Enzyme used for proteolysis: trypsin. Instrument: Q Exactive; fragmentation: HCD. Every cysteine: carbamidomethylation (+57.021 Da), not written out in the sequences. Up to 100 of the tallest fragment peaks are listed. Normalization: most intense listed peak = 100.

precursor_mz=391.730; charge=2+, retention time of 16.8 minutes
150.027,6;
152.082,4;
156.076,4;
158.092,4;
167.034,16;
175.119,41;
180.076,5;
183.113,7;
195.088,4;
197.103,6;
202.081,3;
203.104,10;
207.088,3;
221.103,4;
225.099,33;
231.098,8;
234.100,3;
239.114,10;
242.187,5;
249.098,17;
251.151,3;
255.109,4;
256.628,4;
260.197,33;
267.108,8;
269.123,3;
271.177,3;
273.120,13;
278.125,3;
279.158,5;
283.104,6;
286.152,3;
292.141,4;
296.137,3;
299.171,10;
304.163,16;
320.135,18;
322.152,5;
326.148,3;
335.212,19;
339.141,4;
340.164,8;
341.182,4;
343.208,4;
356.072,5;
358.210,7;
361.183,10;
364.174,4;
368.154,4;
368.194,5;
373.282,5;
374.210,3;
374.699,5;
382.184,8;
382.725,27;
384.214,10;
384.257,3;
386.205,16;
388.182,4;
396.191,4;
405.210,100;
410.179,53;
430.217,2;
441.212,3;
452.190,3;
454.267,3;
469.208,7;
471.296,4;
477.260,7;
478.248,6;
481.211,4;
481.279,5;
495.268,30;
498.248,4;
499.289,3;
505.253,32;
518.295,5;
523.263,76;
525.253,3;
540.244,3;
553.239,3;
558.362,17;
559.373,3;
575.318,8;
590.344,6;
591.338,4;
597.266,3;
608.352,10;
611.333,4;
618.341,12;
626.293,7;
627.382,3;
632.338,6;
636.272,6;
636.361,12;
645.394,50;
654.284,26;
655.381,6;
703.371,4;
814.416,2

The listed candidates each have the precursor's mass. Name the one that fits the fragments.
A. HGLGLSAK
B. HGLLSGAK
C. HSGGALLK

The answer is C. b and y ions that find a matching peak: 2 for A, 2 for B and 8 for C.

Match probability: 0.95
Annotated peaks: 197.103: a2 | 202.081: internal-SGG | 207.088: b2-H2O | 225.099: b2 | 242.187: y2-H2O | 260.197: y2 | 273.120: internal-SGGA | 299.171: internal-GGAL | 339.141: b4 | 373.282: y3 | 382.184: a5 | 382.725: parent-H2O(2+) | 410.179: b5 | 495.268: a6 | 505.253: b6-H2O | 523.263: b6 | 558.362: y6 | 618.341: b7-H2O | 627.382: y7-H2O | 645.394: y7